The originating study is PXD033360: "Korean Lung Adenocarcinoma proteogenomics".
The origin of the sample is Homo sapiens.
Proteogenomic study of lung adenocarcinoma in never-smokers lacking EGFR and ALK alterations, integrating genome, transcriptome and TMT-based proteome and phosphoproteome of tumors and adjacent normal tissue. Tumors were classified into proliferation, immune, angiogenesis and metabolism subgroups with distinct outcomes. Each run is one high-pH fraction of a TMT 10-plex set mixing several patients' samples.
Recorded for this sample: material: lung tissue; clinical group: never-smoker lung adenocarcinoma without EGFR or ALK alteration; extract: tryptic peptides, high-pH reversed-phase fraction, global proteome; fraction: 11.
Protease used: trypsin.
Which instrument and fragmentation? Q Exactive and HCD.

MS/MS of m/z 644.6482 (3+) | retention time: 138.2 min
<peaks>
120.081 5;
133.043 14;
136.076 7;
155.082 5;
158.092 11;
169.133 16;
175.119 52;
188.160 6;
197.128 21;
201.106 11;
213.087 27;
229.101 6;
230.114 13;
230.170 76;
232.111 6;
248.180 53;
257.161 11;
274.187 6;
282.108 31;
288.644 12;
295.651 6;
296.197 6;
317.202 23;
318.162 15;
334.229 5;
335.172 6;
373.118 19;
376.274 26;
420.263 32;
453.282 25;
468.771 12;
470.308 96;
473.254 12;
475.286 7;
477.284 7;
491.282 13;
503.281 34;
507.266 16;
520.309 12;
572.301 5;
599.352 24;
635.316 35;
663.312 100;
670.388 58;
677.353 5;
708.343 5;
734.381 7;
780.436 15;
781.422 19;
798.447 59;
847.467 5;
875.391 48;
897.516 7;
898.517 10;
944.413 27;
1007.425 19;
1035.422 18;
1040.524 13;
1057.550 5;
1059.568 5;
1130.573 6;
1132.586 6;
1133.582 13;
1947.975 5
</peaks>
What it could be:
1) [TMT6plex]-SWC[Carbamidomethyl]PDC[Carbamidomethyl]VQAEPVVR	firm, 99%
Molecular formula: C80[13C]4H131N22[15N]O25S2
Monoisotopic mass: 1930.9232 Da
Share of listed intensity explained: 68%
Backbone bonds with an ion: 11 of 13
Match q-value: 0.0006
Source protein: Thioredoxin domain-containing protein 17 (TXNDC17, Q9BRA2)
Precursor neutral mass: 1930.923 Da
Order taken from the database: P4-D5, P11-V12
Annotation:
* 133.043 = Imm-C(cam)
* 158.092 = y1-NH3
* 169.133 = int. PV-CO
* 175.119 = y1
* 197.128 = int. PV
* 213.087 = int. PD
* 230.170 = whole tag
* 257.161 = y2-NH3
* 274.187 = y2
* 296.197 = int. PVV
* 317.202 = b1
* 373.118 = int. C[Carbamidomethyl]PD
* 453.282 = y4-NH3
* 470.308 = y4
* 475.286 = a2
* 503.281 = b2
* 599.352 = y5
* 635.316 = y11(2+)
* 663.312 = b3
* 670.388 = y6
* 780.436 = y7-H2O
* 781.422 = y7-NH3
* 798.447 = y7
* 875.391 = b5
* 897.516 = y8
* 1007.425 = a6
* 1035.422 = b6
* 1040.524 = y9-NH3
* 1057.550 = y9